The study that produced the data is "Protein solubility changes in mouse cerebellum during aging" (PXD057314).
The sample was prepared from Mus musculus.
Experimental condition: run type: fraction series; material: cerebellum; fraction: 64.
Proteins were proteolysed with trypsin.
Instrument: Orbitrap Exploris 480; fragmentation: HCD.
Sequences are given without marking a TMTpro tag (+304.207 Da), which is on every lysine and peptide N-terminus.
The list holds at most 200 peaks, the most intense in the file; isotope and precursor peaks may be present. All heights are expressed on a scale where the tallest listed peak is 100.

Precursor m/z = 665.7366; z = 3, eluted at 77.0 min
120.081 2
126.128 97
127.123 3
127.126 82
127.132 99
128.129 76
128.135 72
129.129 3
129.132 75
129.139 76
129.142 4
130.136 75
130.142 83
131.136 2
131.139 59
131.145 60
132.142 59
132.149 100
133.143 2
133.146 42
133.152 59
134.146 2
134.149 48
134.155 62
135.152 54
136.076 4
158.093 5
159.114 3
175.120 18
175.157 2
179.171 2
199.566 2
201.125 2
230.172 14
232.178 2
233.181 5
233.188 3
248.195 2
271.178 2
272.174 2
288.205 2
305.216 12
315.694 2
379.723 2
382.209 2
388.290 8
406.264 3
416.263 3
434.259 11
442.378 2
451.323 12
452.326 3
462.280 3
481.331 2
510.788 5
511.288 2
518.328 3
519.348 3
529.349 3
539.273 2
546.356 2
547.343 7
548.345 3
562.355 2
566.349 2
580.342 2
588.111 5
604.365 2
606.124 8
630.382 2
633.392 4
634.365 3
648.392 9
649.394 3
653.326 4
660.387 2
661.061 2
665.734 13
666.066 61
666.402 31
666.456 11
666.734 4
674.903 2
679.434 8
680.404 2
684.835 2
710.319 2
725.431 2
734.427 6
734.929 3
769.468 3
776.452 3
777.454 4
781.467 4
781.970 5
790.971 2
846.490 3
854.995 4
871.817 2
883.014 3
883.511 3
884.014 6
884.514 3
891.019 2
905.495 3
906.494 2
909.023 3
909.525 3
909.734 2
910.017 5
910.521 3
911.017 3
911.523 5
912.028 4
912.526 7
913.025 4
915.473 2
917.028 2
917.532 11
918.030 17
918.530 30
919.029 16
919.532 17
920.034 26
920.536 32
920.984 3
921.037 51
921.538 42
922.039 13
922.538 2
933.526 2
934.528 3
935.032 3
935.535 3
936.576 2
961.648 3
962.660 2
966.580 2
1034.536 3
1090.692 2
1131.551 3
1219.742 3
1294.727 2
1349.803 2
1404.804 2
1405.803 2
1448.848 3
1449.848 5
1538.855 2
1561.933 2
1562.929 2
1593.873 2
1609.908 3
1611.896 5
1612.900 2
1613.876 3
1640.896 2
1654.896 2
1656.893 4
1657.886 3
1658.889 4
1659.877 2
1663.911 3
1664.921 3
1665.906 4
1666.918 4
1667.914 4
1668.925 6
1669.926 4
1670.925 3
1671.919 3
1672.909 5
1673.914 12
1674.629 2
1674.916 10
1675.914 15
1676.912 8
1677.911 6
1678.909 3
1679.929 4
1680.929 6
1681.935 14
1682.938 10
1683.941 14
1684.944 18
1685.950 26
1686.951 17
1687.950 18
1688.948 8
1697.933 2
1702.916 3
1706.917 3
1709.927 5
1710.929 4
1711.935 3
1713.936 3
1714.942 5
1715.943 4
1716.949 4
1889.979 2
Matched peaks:
* 132.149 = reporter
* 127.132 = reporter
* 126.128 = reporter
* 130.142 = reporter
* 127.126 = reporter
* 128.129 = reporter
* 129.139 = reporter
* 129.132 = reporter
* 130.136 = reporter
* 128.135 = reporter
* 134.155 = reporter
* 131.145 = reporter
* 132.142 = reporter
* 133.152 = reporter
* 131.139 = reporter
* 135.152 = reporter
* 134.149 = reporter
* 133.146 = reporter
* 175.120 = y1
* 665.734 = parent^3
* 305.216 = tag ion
* 434.259 = b1
* 648.392 = b3
* 547.343 = b2
* 781.970 = y10^2 13C
* 158.093 = y1-NH3
* 1449.848 = y9 13C
* 129.142 = reporter
* 781.467 = y10^2
* 961.648 = y5
* 529.349 = y4
* 416.263 = y3
* 548.345 = b2 13C
* 1034.536 = b6
* 406.264 = a1
* 905.495 = b5
* 1448.848 = y9
* 649.394 = b3 13C
* 1219.742 = y7
* 127.123 = reporter
* 776.452 = b4
* 129.129 = reporter
* 519.348 = a2
* 906.494 = b5 13C
* 288.205 = y2
* 271.178 = y2-NH3
* 1561.933 = y10
* 630.382 = b3-H2O
* 481.331 = y5^2
* 1562.929 = y10 13C
* 131.136 = reporter
* 962.660 = y5 13C
* 133.143 = reporter
* 134.146 = reporter
* 1090.692 = y6
Peptide: ELTQEEKLQLR
Chance of being right: 0.99
Modified residues: only the fixed ones
Formula: C75[13C]14H153N19[15N]4O27
Theoretical neutral mass: 1994.1657 Da
Explained intensity: 61%
Cleavages seen: 10 of 10
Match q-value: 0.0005
Protein: Translation initiation factor eIF2B subunit delta (Eif2b4, Q61749)
Residues: 30-40
Taxon: Mus musculus
Neutral mass: 1994.188 Da
Residues the ladder does not order: none